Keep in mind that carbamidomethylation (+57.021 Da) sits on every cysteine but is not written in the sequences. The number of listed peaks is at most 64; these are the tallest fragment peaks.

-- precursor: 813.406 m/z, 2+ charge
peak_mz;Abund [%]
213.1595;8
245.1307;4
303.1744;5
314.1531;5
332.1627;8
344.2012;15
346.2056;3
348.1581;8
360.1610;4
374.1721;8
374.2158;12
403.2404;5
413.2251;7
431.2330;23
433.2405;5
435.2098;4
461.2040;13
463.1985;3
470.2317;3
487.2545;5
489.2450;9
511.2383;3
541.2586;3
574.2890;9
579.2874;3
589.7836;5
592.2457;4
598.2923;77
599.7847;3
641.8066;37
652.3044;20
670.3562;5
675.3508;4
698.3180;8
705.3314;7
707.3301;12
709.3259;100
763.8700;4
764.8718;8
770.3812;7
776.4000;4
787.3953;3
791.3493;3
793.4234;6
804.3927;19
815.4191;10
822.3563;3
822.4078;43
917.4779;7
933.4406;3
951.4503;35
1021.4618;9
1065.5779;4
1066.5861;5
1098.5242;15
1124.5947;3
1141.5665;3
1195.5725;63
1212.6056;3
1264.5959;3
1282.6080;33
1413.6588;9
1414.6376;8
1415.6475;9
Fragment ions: 303.1744 y2+ +QR | 374.2158 y3+ +A | 489.2450 y4+ +D | 652.3044 y5+ +Y | 709.3259 y6+ +G | 822.4078 y7+ +I | 951.4503 y8+ +E | 1098.5242 y9+ +F | 1195.5725 y10+ +P | 598.2923 y10++ | 1282.6080 y11+ +S | 641.8066 y11++ | 1413.6588 y12+ +M | 707.3301 y12++ | 763.8700 y13++ +L | 213.1595 b2+ +VL | 344.2012 b3+ +M | 431.2330 b4+ +S | 675.3508 b6+ +PF | 804.3927 b7+ +E | 917.4779 b8+ +I | 933.4406 y8-H2O+ | 541.2586 y9-NH3++ | 589.7836 y10-NH3++ | 1264.5959 y11-H2O+ | 698.3180 y12-H2O++ | 413.2251 b4-H2O+ | 403.2404 a4+ | 776.4000 a7+ | 245.1307 int LM | 314.1531 int LMS-H2O | 332.1627 int LMS | 374.1721 int PFE | 461.2040 int SPFE | 463.1985 int MSPF | 487.2545 int PFEI
Ranking:
  VLMSPFEIGYDAQR | 99%
Modifications: none | Theoretical neutral mass: 1624.7919 Da | Explained intensity: 81% | Cleavages seen: 12 of 13 | Order not fixed by the main ion series: Q13-R14

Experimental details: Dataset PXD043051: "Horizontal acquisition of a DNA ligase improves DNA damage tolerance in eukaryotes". The sample is from Adineta vaga. Experimental condition: material: whole animal soluble protein extract. Digest: trypsin. The spectra were recorded on timsTOF Pro.